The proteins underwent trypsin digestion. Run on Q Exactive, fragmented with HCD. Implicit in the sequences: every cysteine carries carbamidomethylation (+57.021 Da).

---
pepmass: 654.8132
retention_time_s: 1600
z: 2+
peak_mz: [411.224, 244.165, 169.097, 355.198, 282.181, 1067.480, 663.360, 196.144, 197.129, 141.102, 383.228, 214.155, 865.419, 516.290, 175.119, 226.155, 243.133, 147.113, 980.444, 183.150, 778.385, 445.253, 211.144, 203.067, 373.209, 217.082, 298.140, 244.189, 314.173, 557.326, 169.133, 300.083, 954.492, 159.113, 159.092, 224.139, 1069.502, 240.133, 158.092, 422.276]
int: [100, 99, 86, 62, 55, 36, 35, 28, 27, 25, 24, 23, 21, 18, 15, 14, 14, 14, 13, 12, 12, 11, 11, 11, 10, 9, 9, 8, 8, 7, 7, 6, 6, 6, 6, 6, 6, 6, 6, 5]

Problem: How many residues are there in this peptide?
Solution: A total of 12 residues.

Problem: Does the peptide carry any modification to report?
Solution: No, none.

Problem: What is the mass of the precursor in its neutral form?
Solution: Using (m/z − 1.00728) × 2, the mass is 1307.612 Da.

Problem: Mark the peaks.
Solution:
- y1-NH3, 158.092
- y1, 175.119
- a2, 214.155
- b2-H2O, 224.139
- y4, 445.253
- y5, 516.290
- y6, 663.360
- y7, 778.385
- y8, 865.419
- y9, 980.444
- y10, 1067.480

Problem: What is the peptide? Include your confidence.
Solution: {"QISDSDFAAQAR": "very high"}

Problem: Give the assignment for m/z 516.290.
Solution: What appears at m/z 516.290 is y5, namely the last 5 residues (AAQAR), charge 1+.

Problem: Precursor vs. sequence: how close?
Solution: Theoretical m/z = 654.8126, thus error = +1.0 ppm.

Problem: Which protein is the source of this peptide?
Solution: ADP-ribosylation factor GTPase-activating protein GCS1 (MMYC01_200136, A0A150ASP5), residues 286 to 297.

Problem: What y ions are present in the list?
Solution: y1, y4, y5, y6, y7, y8, y9 and y10.